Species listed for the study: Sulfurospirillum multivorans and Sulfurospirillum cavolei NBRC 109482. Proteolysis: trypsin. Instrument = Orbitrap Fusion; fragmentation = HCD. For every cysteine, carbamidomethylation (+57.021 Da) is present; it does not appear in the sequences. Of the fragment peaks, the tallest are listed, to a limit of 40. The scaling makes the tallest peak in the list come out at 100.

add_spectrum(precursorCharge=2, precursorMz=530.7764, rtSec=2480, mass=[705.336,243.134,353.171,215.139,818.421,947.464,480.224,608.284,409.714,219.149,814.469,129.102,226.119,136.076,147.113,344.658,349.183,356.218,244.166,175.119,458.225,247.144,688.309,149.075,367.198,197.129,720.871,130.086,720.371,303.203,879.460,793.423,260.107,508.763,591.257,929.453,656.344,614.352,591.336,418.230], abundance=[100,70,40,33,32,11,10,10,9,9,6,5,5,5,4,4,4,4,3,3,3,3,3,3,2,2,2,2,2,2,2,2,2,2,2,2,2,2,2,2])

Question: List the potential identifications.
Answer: IELPQMSSR (0.99)

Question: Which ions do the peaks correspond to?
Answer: {"175.119": "y1", "349.183": "y3", "480.224": "y4", "608.284": "y5", "705.336": "y6", "353.171": "y6 2+", "818.421": "y7", "409.714": "y7 2+", "947.464": "y8", "243.134": "b2", "356.218": "b3", "591.257": "y5-NH3", "688.309": "y6-NH3", "344.658": "y6-NH3 2+", "929.453": "y8-H2O", "215.139": "a2", "226.119": "internal PQ", "260.107": "internal QM"}

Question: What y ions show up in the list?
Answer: y1, y3, y4, y5, y6, y7 and y8.

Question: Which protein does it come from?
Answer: ATP binding protein (SMUL_2548, A0AA86AMX1, Sulfurospirillum multivorans), residues 370 to 378.

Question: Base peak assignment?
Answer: m/z 705.336 is labelled y6, which refers to the last 6 residues (PQMSSR), charge 1+.